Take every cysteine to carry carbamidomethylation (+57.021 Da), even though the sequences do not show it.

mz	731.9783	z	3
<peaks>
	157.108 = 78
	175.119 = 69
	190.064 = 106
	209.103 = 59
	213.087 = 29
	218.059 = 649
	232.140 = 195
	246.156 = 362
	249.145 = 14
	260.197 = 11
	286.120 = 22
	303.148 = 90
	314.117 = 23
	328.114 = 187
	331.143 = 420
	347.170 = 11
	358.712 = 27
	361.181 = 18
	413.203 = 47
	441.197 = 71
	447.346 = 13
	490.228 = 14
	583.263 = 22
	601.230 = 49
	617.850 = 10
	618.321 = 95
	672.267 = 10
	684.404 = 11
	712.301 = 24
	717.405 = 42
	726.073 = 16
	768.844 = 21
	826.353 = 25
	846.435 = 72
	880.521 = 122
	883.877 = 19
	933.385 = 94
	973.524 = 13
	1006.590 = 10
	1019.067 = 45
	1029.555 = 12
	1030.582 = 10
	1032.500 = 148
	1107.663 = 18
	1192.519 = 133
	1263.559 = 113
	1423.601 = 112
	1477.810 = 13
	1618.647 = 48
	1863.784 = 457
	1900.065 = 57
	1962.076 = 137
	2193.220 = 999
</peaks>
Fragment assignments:
y1 +R: 175.119
y2 +A: 246.156
y3 +D: 361.181
y4 +E: 490.228
y5 +K: 618.321
y7 +LD: 846.435
y9 +GE: 1032.500
y10 +C: 1192.519
y11 +A: 1263.559
y12 +C: 1423.601
y12++: 712.301
y13++ +L: 768.844
y14++ +D: 826.353
y15++ +D: 883.877
y16 +P: 1863.784
b2 +CG: 218.059
b3 +L: 331.143
y1-H2O: 157.108
a2: 190.064
a3: 303.148
internal PD: 213.087
internal PDD: 328.114
internal LPDD: 441.197
internal PDDLC: 601.230
internal PDDLCA: 672.267
Matches:
1. CGLPDDLCACGELDKEDAR: high, 99%
Mods: only the fixed ones
Formula: C86H140N26O35S3
Theoretical neutral mass: 2192.9137 Da
Order not shown by the fragments: C1-G2, G11-E12, L13-D14

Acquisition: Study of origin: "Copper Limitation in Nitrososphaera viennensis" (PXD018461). The sample was prepared from Nitrososphaera viennensis EN76. Recorded for this sample: strain: EN76; material: cells; treatment: copper limitation (TETA chelator); time: 13 days; extract: TRIzol protein extract. Proteins were proteolysed with trypsin. MS used: Q Exactive Plus. Fragment peaks have been charge-reduced to 1+ wherever their charge could be determined.